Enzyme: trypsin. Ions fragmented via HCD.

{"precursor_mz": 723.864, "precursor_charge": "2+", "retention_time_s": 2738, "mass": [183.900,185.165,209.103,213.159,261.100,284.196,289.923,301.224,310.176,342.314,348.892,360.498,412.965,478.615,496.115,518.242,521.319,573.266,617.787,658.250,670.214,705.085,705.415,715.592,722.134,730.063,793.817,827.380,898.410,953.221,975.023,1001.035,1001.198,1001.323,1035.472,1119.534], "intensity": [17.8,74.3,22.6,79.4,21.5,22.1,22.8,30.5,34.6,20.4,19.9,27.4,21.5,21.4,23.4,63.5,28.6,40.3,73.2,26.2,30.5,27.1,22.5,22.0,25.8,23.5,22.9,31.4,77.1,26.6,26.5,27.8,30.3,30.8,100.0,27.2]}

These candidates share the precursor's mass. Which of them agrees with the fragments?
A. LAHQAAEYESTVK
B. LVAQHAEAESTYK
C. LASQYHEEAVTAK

The peptide is LVAQHAEAESTYK (B). Matching the b and y ions to the spectrum gives 0 for A, 8 for B and 0 for C.

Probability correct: 99%
Marked peaks:
m/z 185.165: a2
m/z 209.103: int. HA
m/z 213.159: b2
m/z 284.196: b3
m/z 310.176: y2
m/z 518.242: y9(2+)
m/z 573.266: y10-18(2+)
m/z 617.787: y11(2+)
m/z 827.380: y7
m/z 898.410: y8
m/z 1035.472: y9
m/z 1119.534: b11-18